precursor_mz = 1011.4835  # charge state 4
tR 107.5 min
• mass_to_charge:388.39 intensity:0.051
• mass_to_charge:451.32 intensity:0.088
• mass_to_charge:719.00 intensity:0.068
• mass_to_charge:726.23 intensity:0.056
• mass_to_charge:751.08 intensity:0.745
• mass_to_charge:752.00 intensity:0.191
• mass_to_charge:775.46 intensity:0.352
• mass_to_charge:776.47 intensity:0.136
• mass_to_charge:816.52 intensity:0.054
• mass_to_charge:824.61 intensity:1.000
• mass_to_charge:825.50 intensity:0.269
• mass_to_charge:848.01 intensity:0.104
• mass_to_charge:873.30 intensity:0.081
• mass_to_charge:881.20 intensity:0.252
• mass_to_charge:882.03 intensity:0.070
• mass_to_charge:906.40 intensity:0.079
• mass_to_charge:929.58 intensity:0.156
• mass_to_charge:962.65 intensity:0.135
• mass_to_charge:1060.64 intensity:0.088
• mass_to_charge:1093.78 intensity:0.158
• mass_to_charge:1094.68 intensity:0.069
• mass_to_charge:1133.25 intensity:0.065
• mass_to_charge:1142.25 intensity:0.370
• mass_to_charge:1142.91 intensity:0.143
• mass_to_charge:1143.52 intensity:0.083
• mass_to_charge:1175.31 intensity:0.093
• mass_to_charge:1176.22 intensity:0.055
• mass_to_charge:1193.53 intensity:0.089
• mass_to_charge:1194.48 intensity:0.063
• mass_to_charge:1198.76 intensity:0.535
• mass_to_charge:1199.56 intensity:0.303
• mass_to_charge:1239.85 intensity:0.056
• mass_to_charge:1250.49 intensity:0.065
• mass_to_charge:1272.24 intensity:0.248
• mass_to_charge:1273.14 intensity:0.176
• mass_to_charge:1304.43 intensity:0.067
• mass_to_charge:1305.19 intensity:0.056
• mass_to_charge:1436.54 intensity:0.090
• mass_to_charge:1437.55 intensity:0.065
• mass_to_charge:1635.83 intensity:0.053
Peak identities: 451.32 -> y1, 775.46 -> y4, 388.39 -> y4++, 751.08 -> y11++, 824.61 -> y12++, 881.20 -> y13++, 962.65 -> y14++, 1093.78 -> y16++, 1175.31 -> y17++, 1239.85 -> y18++, 1304.43 -> y19++, 1193.53 -> b9, 1250.49 -> b10, 1436.54 -> b11, 719.00 -> b11++, 848.01 -> b13++, 929.58 -> b14++, 1060.64 -> b16++, 1142.25 -> b17++, 1198.76 -> b18++, 1272.24 -> b19++, 1133.25 -> b17-H2O++, 776.47 -> y4 13C, 1194.48 -> b9 13C, 1437.55 -> b11 13C
Call: (tmtpro)-VQTDDGSDAGWEEYFDYIFPEDAANQPNLK(tmtpro) - fairly high, 90%
PTMs: a TMTpro tag on the N-terminus and a TMTpro tag on K30 | Elemental formula: C169[13C]14H262N38[15N]4O61 | Calculated mass: 4041.9042 Da | Precursor error: +0.2 ppm | Protein: Crooked neck-like protein 1 (CRNKL1, Q9BZJ0) | Protein positions: 788-817 | Taxon: Homo sapiens | Stretches of unproven order: V1-A9, F15-D16, P20-Q26, P27-L29

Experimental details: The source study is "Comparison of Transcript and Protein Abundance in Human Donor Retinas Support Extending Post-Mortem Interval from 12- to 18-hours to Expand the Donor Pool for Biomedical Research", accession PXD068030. Source organism: Homo sapiens. Digestion: trypsin. Mass spectrometer Orbitrap Eclipse, fragmentation CID. Fragment m/z values are accurate only to about 0.5.